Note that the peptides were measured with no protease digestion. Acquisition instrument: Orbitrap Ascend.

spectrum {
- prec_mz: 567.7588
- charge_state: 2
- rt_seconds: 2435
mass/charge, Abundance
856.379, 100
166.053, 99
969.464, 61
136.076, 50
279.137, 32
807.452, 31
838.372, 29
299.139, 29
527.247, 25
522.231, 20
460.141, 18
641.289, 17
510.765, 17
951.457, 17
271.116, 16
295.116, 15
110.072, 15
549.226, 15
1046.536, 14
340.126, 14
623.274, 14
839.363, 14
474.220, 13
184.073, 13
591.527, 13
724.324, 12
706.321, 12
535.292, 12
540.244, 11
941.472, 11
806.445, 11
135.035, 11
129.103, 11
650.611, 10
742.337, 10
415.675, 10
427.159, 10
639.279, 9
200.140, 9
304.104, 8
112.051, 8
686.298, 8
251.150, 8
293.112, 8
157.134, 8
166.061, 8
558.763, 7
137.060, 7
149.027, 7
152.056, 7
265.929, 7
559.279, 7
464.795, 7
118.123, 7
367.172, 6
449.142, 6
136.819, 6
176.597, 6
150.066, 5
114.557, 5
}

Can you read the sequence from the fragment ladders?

From precursor m/z 567.7588 and charge 2+, the neutral mass comes to 1133.503 Da.

Beginning at a proton (1.007), read the b ions from the N-terminus:
b? 340.126: +339.119 = a stretch that the mass alone does not identify
b? 427.159: +87.033 = S
b? 540.244: +113.085 = L/I
b? 641.289: +101.045 = T
b? 742.337: +101.048 = T
b? 856.379: +114.042 = N
b? 969.464: +113.085 = L/I
MH+ minus water minus the last b ion: 147.04 = M(+15.99)

Result: <339.119>SLTTNLM(ox), incomplete where a mass is shown. L is written for L/I.

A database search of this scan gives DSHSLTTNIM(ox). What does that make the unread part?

Gap 339.119 -> DSH (339.118)
Its calculated mass is 1133.502 Da, and the precursor gives 1133.503.

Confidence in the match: firm
Explained peaks: {"166.053": "y1", "279.137": "y2", "340.126": "b3", "427.159": "b4", "540.244": "b5", "641.289": "b6", "742.337": "b7", "856.379": "b8", "969.464": "b9", "522.231": "b5-H2O", "623.274": "b6-H2O", "724.324": "b7-H2O", "838.372": "b8-H2O", "951.457": "b9-H2O", "941.472": "a9", "110.072": "imm(H)"}